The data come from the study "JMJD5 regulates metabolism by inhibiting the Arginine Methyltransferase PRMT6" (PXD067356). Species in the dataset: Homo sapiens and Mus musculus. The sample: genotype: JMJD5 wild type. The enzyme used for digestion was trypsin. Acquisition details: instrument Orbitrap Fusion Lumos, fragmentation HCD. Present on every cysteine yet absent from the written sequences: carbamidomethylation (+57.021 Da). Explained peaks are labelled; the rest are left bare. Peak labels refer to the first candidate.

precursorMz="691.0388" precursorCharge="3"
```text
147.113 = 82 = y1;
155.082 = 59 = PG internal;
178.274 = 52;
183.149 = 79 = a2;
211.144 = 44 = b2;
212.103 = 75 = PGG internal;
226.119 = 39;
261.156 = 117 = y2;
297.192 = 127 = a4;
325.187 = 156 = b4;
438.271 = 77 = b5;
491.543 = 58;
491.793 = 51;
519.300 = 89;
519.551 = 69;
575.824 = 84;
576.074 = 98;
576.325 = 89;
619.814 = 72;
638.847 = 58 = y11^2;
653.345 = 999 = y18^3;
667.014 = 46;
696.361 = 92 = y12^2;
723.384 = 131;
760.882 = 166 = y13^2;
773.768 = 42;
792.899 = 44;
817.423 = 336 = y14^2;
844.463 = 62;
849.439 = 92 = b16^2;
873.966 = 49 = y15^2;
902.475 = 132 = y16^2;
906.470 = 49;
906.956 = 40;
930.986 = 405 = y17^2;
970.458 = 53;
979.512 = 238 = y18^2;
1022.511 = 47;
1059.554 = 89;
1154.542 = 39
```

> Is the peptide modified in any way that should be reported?
None to report.

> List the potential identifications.
IPGGIIEDSCVLRGVMINK (confidence 99%)